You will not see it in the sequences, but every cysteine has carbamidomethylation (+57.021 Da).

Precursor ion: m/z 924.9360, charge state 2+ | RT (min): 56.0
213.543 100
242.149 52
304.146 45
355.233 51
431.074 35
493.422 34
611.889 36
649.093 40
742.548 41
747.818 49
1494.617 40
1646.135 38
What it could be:
#1 QLLPCEM[Oxidation]ACNEK[Acetyl]LGK | 50%
#2 QLLPCEM[Oxidation]ACNEKLGK[Acetyl] | 10%
#3 other | 40%
Neutral mass: 1847.857 Da
Peak assignments for the first candidate: 242.149 -> b2, 355.233 -> b3, 747.818 -> y12²⁺, 1494.617 -> y12

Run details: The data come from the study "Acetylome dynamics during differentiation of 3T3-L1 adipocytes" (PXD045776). Taxonomy: Mus musculus. Urea lysis, reduction, alkylation, trypsin digestion; acetyl-lysine peptide immunoaffinity enrichment (PTMScan kit); label-free nano-LC (C18, 170 min gradient) on Q Exactive HF, positive mode, data-dependent top 10 acquisition. The sample: strain: 3T3-L1; material: differentiating adipocyte cells; extract: acetyl-lysine peptide immunoaffinity enrichment. The peptides result from digestion with trypsin. Analysis was carried out on Q Exactive HF.